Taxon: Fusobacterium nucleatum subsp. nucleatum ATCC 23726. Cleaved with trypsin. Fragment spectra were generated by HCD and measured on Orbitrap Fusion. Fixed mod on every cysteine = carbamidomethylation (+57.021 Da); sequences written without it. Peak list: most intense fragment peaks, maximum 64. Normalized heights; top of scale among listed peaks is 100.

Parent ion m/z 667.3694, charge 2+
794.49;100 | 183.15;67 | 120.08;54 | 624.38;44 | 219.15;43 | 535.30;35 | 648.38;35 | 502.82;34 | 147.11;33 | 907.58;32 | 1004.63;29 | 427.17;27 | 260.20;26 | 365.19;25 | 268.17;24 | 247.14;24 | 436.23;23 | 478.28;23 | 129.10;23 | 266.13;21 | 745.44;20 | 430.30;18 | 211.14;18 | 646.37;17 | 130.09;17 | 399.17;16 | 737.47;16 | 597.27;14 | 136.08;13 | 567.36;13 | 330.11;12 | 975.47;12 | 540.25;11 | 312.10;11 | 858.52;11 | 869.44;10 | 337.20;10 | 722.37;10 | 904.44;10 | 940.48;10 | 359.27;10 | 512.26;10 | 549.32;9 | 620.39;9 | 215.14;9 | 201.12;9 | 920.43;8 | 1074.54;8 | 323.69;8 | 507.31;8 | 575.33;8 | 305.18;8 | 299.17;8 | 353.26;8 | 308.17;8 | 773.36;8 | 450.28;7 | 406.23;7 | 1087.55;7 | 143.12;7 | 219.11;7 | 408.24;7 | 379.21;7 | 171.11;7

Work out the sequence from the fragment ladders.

From precursor m/z 667.3694 and charge 2+, the neutral mass comes to 1332.724 Da.

y ions in order from the C-terminus, measured from water plus a proton (19.018):
y1 147.11: +128.09 = K
y2 260.20: +113.09 = L/I
y3 359.27: +99.07 = V
y4 430.30: +71.03 = A
y5 567.36: +137.06 = H
y6 624.38: +57.02 = G
y7 737.47: +113.09 = L/I
y8 794.49: +57.02 = G
y9 907.58: +113.09 = L/I
y10 1004.63: +97.05 = P
Mass difference, last y ion to MH+: 329.10 = a stretch of undetermined residues

Here is the b series, read from the N-terminus and starting from a proton (1.007):
b 330.11: +329.10 = a stretch of undetermined residues
b 427.17: +97.06 = P
b 540.25: +113.08 = L/I
b 597.27: +57.02 = G
b 904.44: +307.17 = a stretch of undetermined residues
b 975.47: +71.03 = A
b 1074.54: +99.07 = V
From the last b ion up to MH+ less water: 241.18 = possibly K + L/I

Reading, N- to C-terminus: (329.10 Da)PLGLGHAVLK (unresolved stretches are given as masses). Any L could be I.

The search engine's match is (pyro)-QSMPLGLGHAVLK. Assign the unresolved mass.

- (pyro)-QSM: calculated 329.105, observed 329.10
Its calculated mass is 1332.722 Da, and the precursor gives 1332.724.

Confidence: 99%
Peak identities: 794.49 = y8; 183.15 = int(PL-CO); 624.38 = y6; 502.82 = y10^2; 147.11 = y1; 907.58 = y9; 1004.63 = y10; 427.17 = b4; 260.20 = y2; 365.19 = int(GLGH); 268.17 = int(PLG); 129.10 = y1-H2O; 266.13 = int(GHA); 430.30 = y4; 211.14 = int(PL); 130.09 = y1-NH3; 399.17 = a4; 737.47 = y7; 597.27 = b6; 567.36 = y5; 330.11 = b3; 975.47 = b10; 540.25 = b5; 312.10 = b3-H2O; 904.44 = b9; 359.27 = y3; 512.26 = a5; 1074.54 = b11; 575.33 = int(PLGLGH); 308.17 = int(LGH); 143.12 = int(LG-CO); 379.21 = int(LGHA); 171.11 = int(LG)
Looks chimeric with: VFFAFTNTTTGK, 2+, precursor 667.34. Ions: 247.14 = b2; 305.18 = y3; 406.23 = y4; 722.37 = y7; 869.44 = y8; 940.48 = y9; 1087.55 = y10